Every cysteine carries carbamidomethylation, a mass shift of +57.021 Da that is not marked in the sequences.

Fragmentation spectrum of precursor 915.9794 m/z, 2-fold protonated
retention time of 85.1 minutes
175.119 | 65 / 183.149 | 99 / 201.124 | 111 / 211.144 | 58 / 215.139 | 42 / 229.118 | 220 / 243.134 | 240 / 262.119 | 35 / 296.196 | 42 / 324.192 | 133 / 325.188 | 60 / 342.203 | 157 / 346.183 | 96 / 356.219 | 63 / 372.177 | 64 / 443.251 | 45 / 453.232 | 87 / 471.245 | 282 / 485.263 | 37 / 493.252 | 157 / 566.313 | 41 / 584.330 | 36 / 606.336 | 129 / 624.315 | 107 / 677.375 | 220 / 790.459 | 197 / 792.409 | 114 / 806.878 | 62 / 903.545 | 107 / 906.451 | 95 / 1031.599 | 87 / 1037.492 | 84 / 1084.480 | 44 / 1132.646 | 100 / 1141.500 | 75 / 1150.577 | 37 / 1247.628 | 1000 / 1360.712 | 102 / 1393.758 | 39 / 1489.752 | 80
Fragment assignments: y1 (175.119), LP-CO internal (183.149), a2 (201.124), LP internal (211.144), IE-CO internal (215.139), b2 (229.118), IE internal (243.134), b3-H2O (324.192), b3 (342.203), IEL internal (356.219), a4 (443.251), y3 (453.232), b4 (471.245), y4 (566.313), b5 (584.330), y10 2+ (624.315), y6 (792.409), y7 (906.451), y8 (1037.492), y9 (1150.577), y10 (1247.628), y11 (1360.712), y12 (1489.752)
Likeliest peptide: EVIELPLMNPELFMR
Estimated probability: 99%
Modified residues: none
Formula: C83H135N19O23S2
Precursor mass error: +1.2 ppm
Matched intensity: 68%
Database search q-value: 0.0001
Protein match: AAA+ ATPase domain-containing protein (PSYICH_LOCUS13174, A0A9P0GLE8)
Location: 150-164
Precursor neutral mass: 1829.944 Da

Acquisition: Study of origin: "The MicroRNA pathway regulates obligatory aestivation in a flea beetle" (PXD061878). Source organism: Psylliodes chrysocephalus. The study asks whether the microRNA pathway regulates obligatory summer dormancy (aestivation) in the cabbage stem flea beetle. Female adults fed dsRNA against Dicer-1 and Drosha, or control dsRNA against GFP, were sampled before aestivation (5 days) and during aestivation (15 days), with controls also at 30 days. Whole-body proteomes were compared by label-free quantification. Experimental condition: material: whole body, adult females (pool of 4). Cleavage enzyme: trypsin. Instrument = Q Exactive; fragmentation = HCD.